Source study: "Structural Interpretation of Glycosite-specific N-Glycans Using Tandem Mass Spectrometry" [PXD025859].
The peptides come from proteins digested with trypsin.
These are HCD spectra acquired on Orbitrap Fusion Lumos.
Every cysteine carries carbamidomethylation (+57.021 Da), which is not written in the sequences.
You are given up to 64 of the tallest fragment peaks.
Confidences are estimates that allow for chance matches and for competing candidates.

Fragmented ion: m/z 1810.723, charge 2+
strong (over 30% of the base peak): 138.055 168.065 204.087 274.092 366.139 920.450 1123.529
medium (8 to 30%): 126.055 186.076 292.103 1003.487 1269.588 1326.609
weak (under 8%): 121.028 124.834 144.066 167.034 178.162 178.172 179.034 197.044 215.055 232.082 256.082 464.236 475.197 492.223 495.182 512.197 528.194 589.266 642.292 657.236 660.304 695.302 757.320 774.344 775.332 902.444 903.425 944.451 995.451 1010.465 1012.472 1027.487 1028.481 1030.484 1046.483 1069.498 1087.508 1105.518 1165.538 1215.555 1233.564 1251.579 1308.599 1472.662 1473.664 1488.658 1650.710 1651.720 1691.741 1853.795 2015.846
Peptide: LSVECANK carrying about 2700 Da of N-glycan of unsettled composition
Estimated probability: 90%
Runners-up: none
Precursor neutral mass: 3619.431 Da
Fragment assignments:
oxonium HexNAc fragment: 138.055
oxonium HexNAc fragment: 144.066
oxonium HexNAc-2H2O: 168.065
oxonium HexNAc-H2O: 186.076
oxonium HexNAc: 204.087
oxonium NeuAc-H2O: 274.092
oxonium NeuAc: 292.103
oxonium HexHexNAc: 366.139
y4-NH3+: 475.197
y4+: 492.223
oxonium HexHexNAcFuc: 512.197
oxonium Hex2HexNAc: 528.194
b5+: 589.266
b6-H2O+: 642.292
oxonium HexHexNAcNeuAc: 657.236
b6+: 660.304
b7-NH3+: 757.320
b7+: 774.344
Y0+: 920.450
Y1+: 1123.529
Y1+Fuc+: 1269.588
Y2+: 1326.609
Y2+Fuc+: 1472.662
Y2+Fuc+ M+1: 1473.664
Y3+: 1488.658
Y4+: 1650.710
Y4+ M+1: 1651.720